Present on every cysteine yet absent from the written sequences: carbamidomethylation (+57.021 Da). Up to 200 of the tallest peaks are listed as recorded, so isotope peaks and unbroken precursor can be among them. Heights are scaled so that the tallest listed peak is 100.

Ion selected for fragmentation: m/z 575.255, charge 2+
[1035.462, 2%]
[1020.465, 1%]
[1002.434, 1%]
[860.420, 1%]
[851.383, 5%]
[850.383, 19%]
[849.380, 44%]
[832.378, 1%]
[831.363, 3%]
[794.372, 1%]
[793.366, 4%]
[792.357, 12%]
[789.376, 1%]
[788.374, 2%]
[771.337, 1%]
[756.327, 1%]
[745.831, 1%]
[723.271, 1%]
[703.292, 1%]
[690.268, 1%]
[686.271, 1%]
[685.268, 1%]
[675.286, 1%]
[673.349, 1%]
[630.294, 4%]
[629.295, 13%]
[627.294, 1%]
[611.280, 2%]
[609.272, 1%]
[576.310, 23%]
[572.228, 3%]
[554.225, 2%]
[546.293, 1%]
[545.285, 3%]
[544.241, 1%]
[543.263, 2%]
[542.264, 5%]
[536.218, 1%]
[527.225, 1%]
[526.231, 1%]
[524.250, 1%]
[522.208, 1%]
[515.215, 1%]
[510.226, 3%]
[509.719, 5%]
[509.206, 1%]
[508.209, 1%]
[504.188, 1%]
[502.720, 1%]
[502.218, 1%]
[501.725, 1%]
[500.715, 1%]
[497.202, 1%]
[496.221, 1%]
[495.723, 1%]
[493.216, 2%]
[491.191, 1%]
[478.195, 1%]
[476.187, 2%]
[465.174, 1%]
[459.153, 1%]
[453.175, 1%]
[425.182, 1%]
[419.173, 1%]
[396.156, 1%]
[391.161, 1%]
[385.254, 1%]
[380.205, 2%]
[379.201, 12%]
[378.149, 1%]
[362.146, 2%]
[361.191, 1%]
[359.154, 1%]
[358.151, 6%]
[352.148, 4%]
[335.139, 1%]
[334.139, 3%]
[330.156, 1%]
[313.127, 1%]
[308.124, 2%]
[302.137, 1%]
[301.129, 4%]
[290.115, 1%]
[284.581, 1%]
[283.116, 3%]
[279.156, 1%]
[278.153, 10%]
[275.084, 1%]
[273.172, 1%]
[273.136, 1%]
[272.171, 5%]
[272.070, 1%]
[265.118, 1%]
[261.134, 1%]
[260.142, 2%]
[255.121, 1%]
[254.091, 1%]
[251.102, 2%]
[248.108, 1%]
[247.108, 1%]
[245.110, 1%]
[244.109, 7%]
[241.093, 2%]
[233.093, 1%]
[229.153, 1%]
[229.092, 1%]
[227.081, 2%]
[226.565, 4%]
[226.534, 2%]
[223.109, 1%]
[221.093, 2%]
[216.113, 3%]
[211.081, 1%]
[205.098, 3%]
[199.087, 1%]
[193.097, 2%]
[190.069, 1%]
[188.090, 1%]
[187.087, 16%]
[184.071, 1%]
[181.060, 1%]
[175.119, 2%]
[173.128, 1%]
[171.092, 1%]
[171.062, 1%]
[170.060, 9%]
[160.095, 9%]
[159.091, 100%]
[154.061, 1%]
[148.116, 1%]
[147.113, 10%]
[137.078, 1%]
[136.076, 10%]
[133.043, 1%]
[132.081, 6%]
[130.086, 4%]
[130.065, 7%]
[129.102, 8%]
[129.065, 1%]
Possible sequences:
1) GGWGYSYTMK, 99%
Mods: none
Formula: C53H72N12O15S
Calculated mass: 1148.4961 Da
Intensity explained: 69%
Bond coverage: 8 of 9
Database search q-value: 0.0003
Observed mass: 1148.495 Da
Cleavage: one end was not made by the enzyme
Order not shown by the fragments: none
Ions assigned:
m/z 147.113: y1
m/z 278.153: y2
m/z 379.201: y3
m/z 542.264: y4
m/z 629.295: y5
m/z 792.357: y6
m/z 849.380: y7
m/z 1035.462: y8
m/z 301.129: b3
m/z 358.151: b4
m/z 129.102: y1-H2O
m/z 130.086: y1-NH3
m/z 260.142: y2-H2O
m/z 361.191: y3-H2O
m/z 524.250: y4-H2O
m/z 611.280: y5-H2O
m/z 831.363: y7-H2O
m/z 509.719: y8-NH3++
m/z 283.116: b3-H2O
m/z 273.136: a3
m/z 330.156: a4
m/z 193.097: int GY-CO
m/z 216.113: int GW-CO
m/z 221.093: int GY
m/z 223.109: int YS-CO
m/z 233.093: int YS-H2O
m/z 244.109: int GW
m/z 247.108: int YT-H2O
m/z 251.102: int YS
m/z 265.118: int YT
m/z 290.115: int GYS-H2O
m/z 308.124: int GYS
m/z 334.139: int SYT-H2O
m/z 352.148: int SYT
m/z 378.149: int YTM-H2O
m/z 396.156: int YTM
m/z 515.215: int YSYT
m/z 136.076: imm(Y)
m/z 159.091: imm(W)
m/z 137.078: imm(Y) 13C
m/z 148.116: y1 13C
m/z 160.095: imm(W) 13C
m/z 245.110: int GW 13C
m/z 279.156: y2 13C
m/z 359.154: b4 13C
m/z 380.205: y3 13C
m/z 543.263: y4 13C
m/z 630.294: y5 13C
m/z 793.366: y6 13C
m/z 794.372: y6 13C2
m/z 850.383: y7 13C
m/z 851.383: y7 13C2

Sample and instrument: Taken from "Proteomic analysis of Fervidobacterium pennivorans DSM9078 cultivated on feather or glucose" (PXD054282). Taxonomy: Fervidobacterium pennivorans DSM 9078. Proteins were subjected to digestion with trypsin. Recorded on Orbitrap Exploris 480.